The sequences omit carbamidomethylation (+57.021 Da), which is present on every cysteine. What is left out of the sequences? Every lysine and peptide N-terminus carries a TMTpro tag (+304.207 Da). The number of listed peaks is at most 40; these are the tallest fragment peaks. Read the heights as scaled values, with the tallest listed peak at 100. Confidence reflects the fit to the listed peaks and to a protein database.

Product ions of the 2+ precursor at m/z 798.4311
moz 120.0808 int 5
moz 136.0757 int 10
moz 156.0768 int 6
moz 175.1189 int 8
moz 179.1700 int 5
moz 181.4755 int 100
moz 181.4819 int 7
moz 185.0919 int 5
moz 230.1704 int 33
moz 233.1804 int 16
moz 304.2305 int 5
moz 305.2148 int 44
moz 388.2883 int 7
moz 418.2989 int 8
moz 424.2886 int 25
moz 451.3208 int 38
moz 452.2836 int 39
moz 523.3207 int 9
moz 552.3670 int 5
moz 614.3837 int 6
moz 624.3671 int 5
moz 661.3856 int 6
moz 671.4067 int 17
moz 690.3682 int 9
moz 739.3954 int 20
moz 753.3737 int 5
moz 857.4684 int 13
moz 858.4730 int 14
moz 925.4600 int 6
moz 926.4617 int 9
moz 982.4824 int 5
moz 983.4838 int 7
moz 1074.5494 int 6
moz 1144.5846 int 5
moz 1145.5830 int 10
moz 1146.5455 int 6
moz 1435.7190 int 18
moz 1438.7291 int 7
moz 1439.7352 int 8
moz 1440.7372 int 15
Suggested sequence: FATDGEGYK (prob. 0.99)
Calculated mass: 1594.8488 Da
Cleavages seen: 7 of 8
Identified fragments:
Imm-F: 120.0808
Imm-Y: 136.0757
cleaved tag: 305.2148
a1: 424.2886
y1: 451.3208
b1: 452.2836
b2: 523.3207
y2: 614.3837
b3: 624.3671
y3: 671.4067
b4: 739.3954
y5: 857.4684
y5 M+1: 858.4730
b6: 925.4600
b7: 982.4824
y8: 1144.5846

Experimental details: The study's record names Homo sapiens and Mus musculus. Digestion protease: trypsin. Spectra were acquired by HCD fragmentation; the instrument was Orbitrap Eclipse.